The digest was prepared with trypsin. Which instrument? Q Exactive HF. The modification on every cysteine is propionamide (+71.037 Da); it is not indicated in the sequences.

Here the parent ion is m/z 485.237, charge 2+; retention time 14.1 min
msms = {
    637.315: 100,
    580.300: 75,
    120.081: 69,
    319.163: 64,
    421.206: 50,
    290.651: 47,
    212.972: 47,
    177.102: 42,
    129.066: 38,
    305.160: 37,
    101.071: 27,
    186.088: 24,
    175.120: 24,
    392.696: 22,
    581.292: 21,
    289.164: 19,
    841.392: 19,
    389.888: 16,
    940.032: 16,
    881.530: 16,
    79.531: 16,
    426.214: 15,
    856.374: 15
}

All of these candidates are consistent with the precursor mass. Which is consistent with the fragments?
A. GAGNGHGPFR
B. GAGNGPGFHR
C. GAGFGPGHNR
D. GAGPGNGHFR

C, peptide GAGFGPGHNR.

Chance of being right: 0.99
Annotation: 101.07 (a2) | 120.08 (F immonium) | 129.07 (b2) | 175.12 (y1) | 186.09 (b3) | 289.16 (y2) | 290.65 (y5++) | 319.16 (y6++) | 392.70 (y7++) | 421.21 (y8++) | 426.21 (y3) | 580.30 (y5) | 637.32 (y6) | 841.39 (y8)